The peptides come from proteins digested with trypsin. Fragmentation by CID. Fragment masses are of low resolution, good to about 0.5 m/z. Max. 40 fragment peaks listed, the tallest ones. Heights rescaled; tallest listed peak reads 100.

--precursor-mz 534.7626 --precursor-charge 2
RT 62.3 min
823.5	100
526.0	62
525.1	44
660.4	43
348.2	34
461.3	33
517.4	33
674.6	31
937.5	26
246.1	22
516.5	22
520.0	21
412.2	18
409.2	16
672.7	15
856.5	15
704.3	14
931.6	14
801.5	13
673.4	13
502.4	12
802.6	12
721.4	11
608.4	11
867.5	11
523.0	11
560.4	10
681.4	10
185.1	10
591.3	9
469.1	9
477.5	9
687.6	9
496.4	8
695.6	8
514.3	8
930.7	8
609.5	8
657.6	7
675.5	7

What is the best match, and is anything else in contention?
1) MNYQALYR[+10.0083], 0.99

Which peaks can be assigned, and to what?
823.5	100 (y6)
526.0	62 (precursor-H2O 2+)
525.1	44 (?)
660.4	43 (y5)
348.2	34 (y2)
461.3	33 (y3)
517.4	33 (?)
674.6	31 (?)
937.5	26 (y7)
246.1	22 (b2)
516.5	22 (?)
520.0	21 (?)
412.2	18 (y6 2+)
409.2	16 (b3)
672.7	15 (?)
856.5	15 (a7)
704.3	14 (b6-NH3)
931.6	14 (?)
801.5	13 (?)
673.4	13 (?)
502.4	12 (?)
802.6	12 (?)
721.4	11 (b6)
608.4	11 (b5)
867.5	11 (b7-NH3)
523.0	11 (?)
560.4	10 (?)
681.4	10 (?)
185.1	10 (y1)
591.3	9 (b5-NH3)
469.1	9 (?)
477.5	9 (?)
687.6	9 (?)
496.4	8 (?)
695.6	8 (?)
514.3	8 (y4-H2O)
930.7	8 (?)
609.5	8 (?)
657.6	7 (?)
675.5	7 (?)

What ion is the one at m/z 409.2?
m/z 409.2, ion b3, the first 3 residues (MNY), charge 1+.

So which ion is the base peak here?
You are looking at y6 at m/z 823.5, which corresponds to the last 6 residues (YQALYR), charge 1+.